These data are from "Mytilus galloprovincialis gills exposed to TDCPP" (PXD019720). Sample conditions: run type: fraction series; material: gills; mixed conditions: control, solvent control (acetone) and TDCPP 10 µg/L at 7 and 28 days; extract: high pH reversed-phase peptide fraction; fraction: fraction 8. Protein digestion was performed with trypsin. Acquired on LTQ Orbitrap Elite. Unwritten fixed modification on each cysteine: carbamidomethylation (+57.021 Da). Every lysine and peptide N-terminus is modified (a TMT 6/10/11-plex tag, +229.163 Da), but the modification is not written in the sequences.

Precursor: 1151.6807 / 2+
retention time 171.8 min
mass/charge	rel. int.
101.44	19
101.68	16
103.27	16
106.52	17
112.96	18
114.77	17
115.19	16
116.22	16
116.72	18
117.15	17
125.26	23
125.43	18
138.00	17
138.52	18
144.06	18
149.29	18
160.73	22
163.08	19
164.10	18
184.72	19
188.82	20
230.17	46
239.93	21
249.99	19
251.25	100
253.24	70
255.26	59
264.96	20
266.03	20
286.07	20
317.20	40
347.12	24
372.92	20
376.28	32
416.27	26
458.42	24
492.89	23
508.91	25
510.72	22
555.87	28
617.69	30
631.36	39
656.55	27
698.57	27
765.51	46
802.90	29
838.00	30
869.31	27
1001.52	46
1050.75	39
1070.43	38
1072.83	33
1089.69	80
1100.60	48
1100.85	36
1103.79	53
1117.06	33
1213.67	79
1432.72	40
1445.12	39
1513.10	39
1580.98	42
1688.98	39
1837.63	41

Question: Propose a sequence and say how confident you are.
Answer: {"SVSQAQGNVLPNLYLIK": 0.99}

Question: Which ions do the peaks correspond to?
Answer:
- whole tag, 230.17
- b1, 317.20
- y1, 376.28
- b2, 416.27
- b4, 631.36
- y4, 765.51
- b8, 1001.52
- y7, 1089.69
- b9, 1100.60
- b10, 1213.67

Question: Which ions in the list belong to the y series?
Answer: y1, y4 and y7.

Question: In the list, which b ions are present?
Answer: b1, b2, b4, b8, b9 and b10.

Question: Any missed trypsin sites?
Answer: Missed cleavages: none.